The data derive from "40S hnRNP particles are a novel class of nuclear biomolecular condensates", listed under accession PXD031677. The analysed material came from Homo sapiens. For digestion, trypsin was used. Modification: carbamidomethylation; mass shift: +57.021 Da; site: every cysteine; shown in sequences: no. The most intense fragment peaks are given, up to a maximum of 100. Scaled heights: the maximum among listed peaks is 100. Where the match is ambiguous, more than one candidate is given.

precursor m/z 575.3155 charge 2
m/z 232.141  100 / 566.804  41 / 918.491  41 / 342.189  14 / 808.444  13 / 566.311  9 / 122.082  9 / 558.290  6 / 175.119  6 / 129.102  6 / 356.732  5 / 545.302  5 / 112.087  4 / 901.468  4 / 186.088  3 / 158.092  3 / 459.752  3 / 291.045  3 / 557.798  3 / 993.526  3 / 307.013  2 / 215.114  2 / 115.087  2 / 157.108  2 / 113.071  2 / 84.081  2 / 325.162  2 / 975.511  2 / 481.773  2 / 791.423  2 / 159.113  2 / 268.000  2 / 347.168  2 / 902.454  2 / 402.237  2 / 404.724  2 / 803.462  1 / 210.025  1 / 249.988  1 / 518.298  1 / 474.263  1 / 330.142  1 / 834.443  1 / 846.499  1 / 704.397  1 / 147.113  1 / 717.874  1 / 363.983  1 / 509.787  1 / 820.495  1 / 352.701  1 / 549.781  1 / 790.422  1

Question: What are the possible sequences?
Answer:
1. NARPHKVDGR (prob. 99%)

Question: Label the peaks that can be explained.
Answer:
m/z 175.119: y1+
m/z 232.141: y2+
m/z 347.168: y3+
m/z 808.444: y7+
m/z 404.724: y7++
m/z 518.298: y9++
m/z 186.088: b2+
m/z 342.189: b3+
m/z 704.397: b6+
m/z 352.701: b6++
m/z 803.462: b7+
m/z 402.237: b7++
m/z 918.491: b8+
m/z 459.752: b8++
m/z 975.511: b9+
m/z 157.108: y1-H2O+
m/z 215.114: y2-NH3+
m/z 330.142: y3-NH3+
m/z 791.423: y7-NH3+
m/z 474.263: y8-NH3++
m/z 325.162: b3-NH3+
m/z 558.290: b5-H2O+
m/z 901.468: b8-NH3+
m/z 158.092: a2+
m/z 566.311: parent-H2O++
m/z 566.804: parent-NH3++
m/z 84.081: imm(K-NH3)
m/z 112.087: imm(R-NH3)

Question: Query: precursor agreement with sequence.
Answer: Theory gives m/z 575.3154; the error is then +0.1 ppm.